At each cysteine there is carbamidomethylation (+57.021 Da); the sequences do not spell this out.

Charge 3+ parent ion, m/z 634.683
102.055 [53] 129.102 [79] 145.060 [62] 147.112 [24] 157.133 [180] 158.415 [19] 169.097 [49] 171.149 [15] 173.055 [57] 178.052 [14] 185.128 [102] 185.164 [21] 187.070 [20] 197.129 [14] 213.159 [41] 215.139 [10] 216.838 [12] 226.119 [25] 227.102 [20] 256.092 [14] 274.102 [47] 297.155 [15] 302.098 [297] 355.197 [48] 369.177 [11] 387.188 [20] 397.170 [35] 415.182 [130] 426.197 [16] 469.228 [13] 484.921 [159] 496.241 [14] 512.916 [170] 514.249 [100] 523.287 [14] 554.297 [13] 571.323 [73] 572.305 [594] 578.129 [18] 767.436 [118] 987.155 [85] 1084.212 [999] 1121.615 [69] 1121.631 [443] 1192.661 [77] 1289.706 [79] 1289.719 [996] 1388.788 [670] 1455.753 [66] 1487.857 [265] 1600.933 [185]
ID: N[Deamidated]GELVVPAPEKPVPQGAAK 0.95
Calculated monoisotopic mass: 1901.0258 Da; Cleavages seen: 10 of 18; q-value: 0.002; From protein: Quinoprotein glucose dehydrogenase (gcd, P15877); Residues the ladder does not order: N1-G2, P9-K11, P12-V13, P14-A18
Ions assigned: 102.055 is imm. E; 129.102 is y1-H2O; 145.060 is a2; 147.112 is y1; 169.097 is internal PA; 173.055 is b2; 185.164 is internal LV-CO; 187.070 is internal GE; 197.129 is internal VP; 213.159 is internal LV; 226.119 is internal PQ; 227.102 is internal PE; 274.102 is a3; 302.098 is b3; 355.197 is internal PEK; 387.188 is a4; 397.170 is b4-H2O; 415.182 is b4; 496.241 is b5-H2O; 514.249 is b5; 523.287 is internal PAPEK; 554.297 is y6-NH3; 571.323 is y6; 767.436 is y8; 1121.631 is y11; 1192.661 is y12; 1289.719 is y13; 1388.788 is y14; 1487.857 is y15; 1600.933 is y16

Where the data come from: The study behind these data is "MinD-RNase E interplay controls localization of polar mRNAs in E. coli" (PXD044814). Taxon: Escherichia coli. Recorded for this sample: strain: chi1488 (minicell-producing); material: minicells (cell poles); extract: anti-GFP pull-down of MS2-GFP-bound RNA, on-bead tryptic digest. The peptides come from proteins digested with trypsin. MS used: Q Exactive Plus. Charge deconvolution was applied to those fragments whose charge was readable.